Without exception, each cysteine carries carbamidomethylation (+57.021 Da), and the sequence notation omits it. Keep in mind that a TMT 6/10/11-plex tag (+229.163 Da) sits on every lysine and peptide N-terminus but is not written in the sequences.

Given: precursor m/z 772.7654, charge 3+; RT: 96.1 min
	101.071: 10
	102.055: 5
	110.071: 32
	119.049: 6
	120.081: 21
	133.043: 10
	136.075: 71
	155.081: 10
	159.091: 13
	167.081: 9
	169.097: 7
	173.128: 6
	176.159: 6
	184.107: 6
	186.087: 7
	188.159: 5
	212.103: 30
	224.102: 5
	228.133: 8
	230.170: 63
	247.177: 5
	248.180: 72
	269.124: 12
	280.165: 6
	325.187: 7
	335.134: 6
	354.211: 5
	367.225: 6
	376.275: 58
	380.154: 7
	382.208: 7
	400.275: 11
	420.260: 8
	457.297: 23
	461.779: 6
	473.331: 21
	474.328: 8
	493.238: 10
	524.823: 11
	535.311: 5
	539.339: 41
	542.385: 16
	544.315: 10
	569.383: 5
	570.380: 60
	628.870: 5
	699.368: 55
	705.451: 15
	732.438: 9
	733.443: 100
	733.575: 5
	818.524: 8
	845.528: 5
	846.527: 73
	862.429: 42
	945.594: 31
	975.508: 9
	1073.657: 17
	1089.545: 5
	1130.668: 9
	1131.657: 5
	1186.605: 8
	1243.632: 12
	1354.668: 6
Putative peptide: GLGLYLVQGPNLYCYK 0.99
Mods: only the fixed ones | Calculated mass: 2315.2754 Da | Mass error: -0.4 ppm | Backbone bonds with an ion: 13 of 15 | Protein: Hemopexin (HPX, Q3SZV7) | Position in protein: 415-430 | Taxon: Bos taurus | Stretches of unproven order: G1-L2, P10-N11
Interpreted peaks: 733.443 b5+; 846.527 b6+; 136.075 imm(Y); 230.170 tag ion; 570.380 b4+; 376.275 y1+; 699.368 y3+; 862.429 y4+; 539.339 y2+; 945.594 b7+; 212.103 internal-PN; 457.297 b3+; 1073.657 b8+; 542.385 a4+; 705.451 a5+; 269.124 internal-GPN; 1243.632 y8+; 400.275 b2+; 133.043 imm(C(cam)); 155.081 internal-GP; 101.071 imm(Q); 975.508 y5+; 1130.668 b9+; 1186.605 y7+; 228.133 internal-VQ; 325.187 internal-PNL; 186.087 internal-QG; 382.208 internal-VQGP; 184.107 internal-PN-CO; 1354.668 y9-NH3+

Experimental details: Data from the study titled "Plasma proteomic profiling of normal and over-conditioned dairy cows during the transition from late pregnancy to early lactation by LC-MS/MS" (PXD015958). The specimen is from Bos taurus. Conditions of this sample: strain: Holstein; material: blood plasma. The digest was prepared with trypsin. Instrument of acquisition: Q Exactive Plus.